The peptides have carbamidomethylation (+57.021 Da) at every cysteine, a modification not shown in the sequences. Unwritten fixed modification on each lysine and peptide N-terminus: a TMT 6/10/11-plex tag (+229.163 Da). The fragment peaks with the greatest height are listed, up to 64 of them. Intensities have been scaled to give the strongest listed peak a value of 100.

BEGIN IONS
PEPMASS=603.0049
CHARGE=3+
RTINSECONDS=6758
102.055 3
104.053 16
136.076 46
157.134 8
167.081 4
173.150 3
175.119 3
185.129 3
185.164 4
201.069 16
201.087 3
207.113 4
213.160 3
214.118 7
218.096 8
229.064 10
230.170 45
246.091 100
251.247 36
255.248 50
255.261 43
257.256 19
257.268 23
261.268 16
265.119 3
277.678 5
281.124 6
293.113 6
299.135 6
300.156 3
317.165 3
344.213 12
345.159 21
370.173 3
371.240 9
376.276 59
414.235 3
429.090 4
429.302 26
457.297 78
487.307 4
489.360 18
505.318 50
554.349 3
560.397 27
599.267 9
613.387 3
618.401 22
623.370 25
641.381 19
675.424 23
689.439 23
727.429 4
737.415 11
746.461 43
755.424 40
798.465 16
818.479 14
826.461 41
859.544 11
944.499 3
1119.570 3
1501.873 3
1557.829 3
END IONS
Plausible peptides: {"GGLPSNAYEAIEK": "99%"}
Mods: only the fixed ones
Chemical formula: C75[13C]8H133N17[15N]2O25
Precursor error: -0.0 ppm
Share of listed intensity explained: 51%
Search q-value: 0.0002
Order not shown by the fragments: G1-G2
Peak identities: {"imm. E": 102.055, "imm. Y": 136.076, "AI-28 internal": 157.134, "AI internal": 185.129, "EA internal": 201.087, "cleaved tag": 230.170, "YE-28 internal": 265.119, "PSN-18 internal": 281.124, "YE internal": 293.113, "PSN internal": 299.135, "b2": 344.213, "PSNA internal": 370.173, "y1": 376.276, "a3": 429.302, "b3": 457.297, "y2-18": 487.307, "y2": 505.318, "b4": 554.349, "a5": 613.387, "y3": 618.401, "b5-18": 623.370, "b5": 641.381, "y4": 689.439, "a6": 727.429, "b6-18": 737.415, "b6": 755.424, "a7": 798.465, "y5": 818.479, "b7": 826.461}

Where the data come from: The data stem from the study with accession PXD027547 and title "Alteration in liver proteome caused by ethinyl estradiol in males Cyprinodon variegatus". The sample comes from Cyprinodon variegatus. Recorded for this sample: run type: fraction series; material: liver; sex: male; TMT mix: 5 ethinyl estradiol 100 ng/L pools and 5 solvent control (DMSO) pools; time: 7 days exposure. enzyme=trypsin. The mass spectrometer was LTQ Orbitrap Elite.